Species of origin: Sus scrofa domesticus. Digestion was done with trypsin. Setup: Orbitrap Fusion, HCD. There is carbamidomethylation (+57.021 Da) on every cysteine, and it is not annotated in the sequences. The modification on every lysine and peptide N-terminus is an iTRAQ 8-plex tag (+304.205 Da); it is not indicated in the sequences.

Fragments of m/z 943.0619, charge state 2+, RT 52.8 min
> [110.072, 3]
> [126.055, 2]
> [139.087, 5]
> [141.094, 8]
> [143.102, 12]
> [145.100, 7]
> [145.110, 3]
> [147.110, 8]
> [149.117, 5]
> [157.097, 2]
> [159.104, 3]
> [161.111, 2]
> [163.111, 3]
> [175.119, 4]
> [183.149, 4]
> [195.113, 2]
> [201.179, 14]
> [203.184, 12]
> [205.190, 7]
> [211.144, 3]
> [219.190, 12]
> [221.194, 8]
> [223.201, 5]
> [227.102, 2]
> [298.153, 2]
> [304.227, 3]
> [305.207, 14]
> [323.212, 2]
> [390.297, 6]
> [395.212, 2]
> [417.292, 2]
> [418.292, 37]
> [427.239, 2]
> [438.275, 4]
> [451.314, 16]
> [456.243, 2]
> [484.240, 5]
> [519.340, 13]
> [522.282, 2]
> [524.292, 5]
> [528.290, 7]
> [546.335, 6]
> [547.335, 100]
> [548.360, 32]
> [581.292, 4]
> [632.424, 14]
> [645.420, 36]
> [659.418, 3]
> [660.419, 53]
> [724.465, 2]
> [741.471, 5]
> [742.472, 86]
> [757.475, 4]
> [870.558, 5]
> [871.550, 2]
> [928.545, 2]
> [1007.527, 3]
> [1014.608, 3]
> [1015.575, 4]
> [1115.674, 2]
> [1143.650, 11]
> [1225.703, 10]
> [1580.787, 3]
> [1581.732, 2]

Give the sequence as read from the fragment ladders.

From precursor m/z 943.0619 and charge 2+, the neutral mass comes to 1884.109 Da.

y ions, from the C-terminus, starting at water plus a proton (19.018):
y1 451.314: +432.296 = K(+304.21)
y2 548.360: +97.046 = P
y3 645.420: +97.060 = P
y4 742.472: +97.052 = P
y 928.545: +186.073 = a gap consistent with W, or A + D, or E + G
y 1015.575: +87.030 = S
y 1225.703: +210.128 = a gap consistent with L/I + P
Beyond the last y ion, up to the whole peptide (MH+): 659.41 = a gap (residues unknown)

b ladder as read from the N-terminus, with a proton (1.007) as the base:
b1 418.292: +417.285 = L/I with the terminal +304.21
b2 547.335: +129.043 = E
b3 660.419: +113.084 = L/I
b4 757.475: +97.056 = P
b5 870.558: +113.083 = L/I
b7 1014.608: +144.050 = a gap consistent with G + S
b8 1143.650: +129.042 = E

From b 1014.608, y 928.545 and the neutral mass: 57.03 = G

Match = LEIPISGEPPPK, mass (calc.) = 1884.118 Da. The mass differences alone cannot distinguish L from I.

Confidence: 99%
Marked peaks:
183.149  internal-IP-CO
195.113  internal-PP
211.144  internal-IP
227.102  internal-EP
390.297  a1
418.292  b1
451.314  y1
484.240  internal-PISGE
519.340  a2
547.335  b2
548.360  y2
581.292  internal-PISGEP
632.424  a3
645.420  y3
660.419  b3
724.465  y4-H2O
742.472  y4
757.475  b4
870.558  b5
928.545  y6
1014.608  b7
1015.575  y7
1143.650  b8
1225.703  y9